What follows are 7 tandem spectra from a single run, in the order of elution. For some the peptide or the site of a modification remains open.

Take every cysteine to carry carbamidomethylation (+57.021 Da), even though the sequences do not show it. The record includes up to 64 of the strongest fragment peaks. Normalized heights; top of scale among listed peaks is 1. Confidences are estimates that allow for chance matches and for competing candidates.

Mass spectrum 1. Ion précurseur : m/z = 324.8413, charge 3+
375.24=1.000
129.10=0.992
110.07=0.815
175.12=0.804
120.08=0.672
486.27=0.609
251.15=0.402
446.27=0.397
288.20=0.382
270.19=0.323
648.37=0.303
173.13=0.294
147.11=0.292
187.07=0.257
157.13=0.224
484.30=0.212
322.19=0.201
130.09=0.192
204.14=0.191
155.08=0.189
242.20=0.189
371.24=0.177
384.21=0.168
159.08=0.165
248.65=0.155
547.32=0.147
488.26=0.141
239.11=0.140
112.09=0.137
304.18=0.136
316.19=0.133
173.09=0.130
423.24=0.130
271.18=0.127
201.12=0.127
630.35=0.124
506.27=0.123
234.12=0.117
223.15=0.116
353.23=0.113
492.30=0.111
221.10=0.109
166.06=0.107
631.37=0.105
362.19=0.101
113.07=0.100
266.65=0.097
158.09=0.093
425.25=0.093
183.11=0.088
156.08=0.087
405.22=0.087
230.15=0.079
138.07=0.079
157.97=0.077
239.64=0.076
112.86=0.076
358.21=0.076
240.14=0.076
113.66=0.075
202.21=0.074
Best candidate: KKNDPDAGK
Chance of being right: 55%
Labelled peaks: b2²⁺ at 129.10; y1-NH3 at 130.09; y1 at 147.11; y2 at 204.14; b3-H2O at 353.23; b3 at 371.24; b4 at 486.27
Likely co-fragmented peptide: ALHTTASLR [z=3] - y1 at 175.12; y2 at 288.20; b3 at 322.19; y3 at 375.24; b4 at 423.24; y4 at 446.27; y5 at 547.32; y6 at 648.37

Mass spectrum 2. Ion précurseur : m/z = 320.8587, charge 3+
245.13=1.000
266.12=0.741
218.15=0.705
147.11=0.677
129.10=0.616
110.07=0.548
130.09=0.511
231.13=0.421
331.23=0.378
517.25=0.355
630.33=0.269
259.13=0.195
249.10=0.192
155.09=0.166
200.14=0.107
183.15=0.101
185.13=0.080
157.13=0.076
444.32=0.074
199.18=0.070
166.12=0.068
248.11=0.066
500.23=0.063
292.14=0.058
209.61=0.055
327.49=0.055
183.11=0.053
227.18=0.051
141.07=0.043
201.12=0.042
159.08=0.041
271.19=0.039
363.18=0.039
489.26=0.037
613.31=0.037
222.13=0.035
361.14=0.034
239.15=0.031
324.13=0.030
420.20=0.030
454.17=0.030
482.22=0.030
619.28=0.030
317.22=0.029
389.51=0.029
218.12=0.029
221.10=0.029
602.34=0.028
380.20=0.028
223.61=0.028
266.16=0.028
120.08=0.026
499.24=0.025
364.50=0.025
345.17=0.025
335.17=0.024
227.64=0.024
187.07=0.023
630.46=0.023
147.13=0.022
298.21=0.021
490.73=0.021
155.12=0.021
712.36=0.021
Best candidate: (ac)-GFRNLIAK
Chance of being right: 30%
Labelled peaks: Imm-F at 120.08; y1-H2O at 129.10; y1-NH3 at 130.09; y1 at 147.11; y3²⁺ at 166.12; y2-H2O at 200.14; y2-NH3 at 201.12; y2 at 218.15; b4²⁺ at 259.13; internal-LIA at 298.21; y3 at 331.23; y4 at 444.32; a4 at 489.26; b4-H2O at 499.24; b4-NH3 at 500.23; b4 at 517.25; a5 at 602.34; b5-NH3 at 613.31; b5 at 630.33

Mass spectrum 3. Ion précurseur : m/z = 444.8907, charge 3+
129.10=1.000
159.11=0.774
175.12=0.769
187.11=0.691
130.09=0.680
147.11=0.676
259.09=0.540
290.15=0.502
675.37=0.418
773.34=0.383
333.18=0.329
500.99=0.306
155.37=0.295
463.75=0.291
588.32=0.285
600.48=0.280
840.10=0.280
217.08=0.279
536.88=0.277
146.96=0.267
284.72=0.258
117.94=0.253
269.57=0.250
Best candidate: no reliable match

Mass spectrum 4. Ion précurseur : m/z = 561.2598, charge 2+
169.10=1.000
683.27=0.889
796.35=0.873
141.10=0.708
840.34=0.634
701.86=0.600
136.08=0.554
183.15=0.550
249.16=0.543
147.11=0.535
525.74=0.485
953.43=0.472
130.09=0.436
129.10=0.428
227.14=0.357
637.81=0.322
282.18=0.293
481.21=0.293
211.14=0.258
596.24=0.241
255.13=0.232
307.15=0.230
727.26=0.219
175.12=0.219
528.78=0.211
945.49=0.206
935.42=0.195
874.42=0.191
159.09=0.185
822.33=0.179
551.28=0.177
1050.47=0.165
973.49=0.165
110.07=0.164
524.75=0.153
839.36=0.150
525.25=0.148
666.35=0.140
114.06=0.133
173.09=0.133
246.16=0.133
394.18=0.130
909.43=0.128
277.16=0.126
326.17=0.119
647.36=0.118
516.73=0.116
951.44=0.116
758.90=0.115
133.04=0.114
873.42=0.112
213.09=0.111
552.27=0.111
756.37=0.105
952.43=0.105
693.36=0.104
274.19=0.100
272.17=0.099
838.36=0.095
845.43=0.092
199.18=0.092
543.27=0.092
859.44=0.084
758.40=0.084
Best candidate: not identified

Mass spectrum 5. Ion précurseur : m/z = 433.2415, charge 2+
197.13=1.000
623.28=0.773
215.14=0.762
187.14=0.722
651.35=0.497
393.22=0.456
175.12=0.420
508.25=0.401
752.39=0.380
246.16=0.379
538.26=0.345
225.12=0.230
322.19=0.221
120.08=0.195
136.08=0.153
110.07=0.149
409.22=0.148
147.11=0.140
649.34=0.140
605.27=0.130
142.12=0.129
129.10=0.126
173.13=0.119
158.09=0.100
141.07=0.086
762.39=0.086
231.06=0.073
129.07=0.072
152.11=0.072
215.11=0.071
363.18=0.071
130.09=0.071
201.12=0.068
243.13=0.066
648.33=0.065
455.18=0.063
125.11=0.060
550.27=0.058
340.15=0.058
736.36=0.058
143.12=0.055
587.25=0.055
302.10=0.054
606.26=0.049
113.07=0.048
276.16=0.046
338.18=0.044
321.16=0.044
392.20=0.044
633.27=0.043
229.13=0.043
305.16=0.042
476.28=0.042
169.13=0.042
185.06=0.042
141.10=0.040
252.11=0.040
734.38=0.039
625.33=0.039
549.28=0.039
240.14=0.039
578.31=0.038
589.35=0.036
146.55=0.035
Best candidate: LTIEAYR
Chance of being right: 98%
Intensity explained: 46%
Backbone bonds with an ion: 6 of 6
Labelled peaks: Imm-Y at 136.08; y1-NH3 at 158.09; y1 at 175.12; a2 at 187.14; b2-H2O at 197.13; b2 at 215.14; y2-NH3 at 321.16; y2 at 338.18; y3-NH3 at 392.20; y3 at 409.22; y4 at 538.26; y5 at 651.35; y6-H2O at 734.38; y6 at 752.39
Likely co-fragmented peptide: ELDDAFR [z=2] - b2 at 243.13; y2 at 322.19; y3 at 393.22; y4 at 508.25; y5 at 623.28; y6 at 736.36

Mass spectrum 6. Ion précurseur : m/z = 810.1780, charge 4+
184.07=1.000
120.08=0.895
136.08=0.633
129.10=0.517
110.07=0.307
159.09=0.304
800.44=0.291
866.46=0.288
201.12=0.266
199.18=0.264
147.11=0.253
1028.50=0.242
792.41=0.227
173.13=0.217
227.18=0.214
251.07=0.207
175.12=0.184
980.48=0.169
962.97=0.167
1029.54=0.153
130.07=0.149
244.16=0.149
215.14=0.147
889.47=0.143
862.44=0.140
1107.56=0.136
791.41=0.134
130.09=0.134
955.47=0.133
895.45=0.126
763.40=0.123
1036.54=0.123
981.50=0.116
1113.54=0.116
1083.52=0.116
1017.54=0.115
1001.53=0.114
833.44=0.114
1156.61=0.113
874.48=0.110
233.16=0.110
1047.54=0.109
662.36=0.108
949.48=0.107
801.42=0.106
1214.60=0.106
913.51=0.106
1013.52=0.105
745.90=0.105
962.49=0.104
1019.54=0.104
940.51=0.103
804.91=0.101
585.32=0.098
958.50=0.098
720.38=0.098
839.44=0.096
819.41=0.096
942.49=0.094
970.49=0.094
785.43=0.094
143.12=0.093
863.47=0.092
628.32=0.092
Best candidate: not identified

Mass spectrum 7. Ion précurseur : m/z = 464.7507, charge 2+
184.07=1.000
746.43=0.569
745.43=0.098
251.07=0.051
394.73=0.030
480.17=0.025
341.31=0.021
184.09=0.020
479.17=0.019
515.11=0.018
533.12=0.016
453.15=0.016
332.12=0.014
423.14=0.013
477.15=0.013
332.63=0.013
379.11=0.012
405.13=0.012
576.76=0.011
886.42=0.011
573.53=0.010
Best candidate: no peptide assigned

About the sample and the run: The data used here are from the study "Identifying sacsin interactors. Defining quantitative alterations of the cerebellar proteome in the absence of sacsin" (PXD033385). Organisms in this study: Homo sapiens and Mus musculus. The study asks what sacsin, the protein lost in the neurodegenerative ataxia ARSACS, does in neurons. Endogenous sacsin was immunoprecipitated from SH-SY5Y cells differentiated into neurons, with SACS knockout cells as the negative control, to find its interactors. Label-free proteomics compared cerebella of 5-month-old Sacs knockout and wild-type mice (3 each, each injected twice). The sample: strain: C57BL/6; material: cerebellum; genotype: Sacs knockout; extract: whole tissue lysate (8 M urea); method: Orbitrap Exploris 480. Cleaved with trypsin. Fragmentation was done with HCD.